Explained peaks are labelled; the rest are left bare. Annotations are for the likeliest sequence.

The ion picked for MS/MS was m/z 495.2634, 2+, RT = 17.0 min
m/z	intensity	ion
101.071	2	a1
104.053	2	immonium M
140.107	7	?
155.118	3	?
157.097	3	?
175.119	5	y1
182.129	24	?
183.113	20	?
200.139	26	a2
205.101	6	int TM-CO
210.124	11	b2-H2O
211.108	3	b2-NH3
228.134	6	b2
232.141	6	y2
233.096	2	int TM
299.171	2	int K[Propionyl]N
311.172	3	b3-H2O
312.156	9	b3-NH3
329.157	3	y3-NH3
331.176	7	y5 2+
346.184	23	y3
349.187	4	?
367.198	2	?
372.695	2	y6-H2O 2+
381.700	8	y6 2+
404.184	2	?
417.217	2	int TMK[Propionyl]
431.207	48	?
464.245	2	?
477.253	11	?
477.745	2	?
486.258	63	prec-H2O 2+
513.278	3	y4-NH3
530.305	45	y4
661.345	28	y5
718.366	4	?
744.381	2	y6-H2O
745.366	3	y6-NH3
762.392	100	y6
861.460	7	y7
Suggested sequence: QVTMK[Propionyl]NGR, 90%
Modified residues: propionylation on K5
Monoisotopic mass: 988.5124 Da
Precursor mass error: -0.2 ppm
Cleavages seen: 7 of 7
Observed mass: 988.512 Da
Residues whose order the peaks leave open: none

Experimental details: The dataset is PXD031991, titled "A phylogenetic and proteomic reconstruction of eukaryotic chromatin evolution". The sample: organism: Acanthamoeba castellanii; extract: acid-extracted histones. Protease used: trypsin. The spectra come from Orbitrap Fusion Lumos, and fragmentation was by HCD.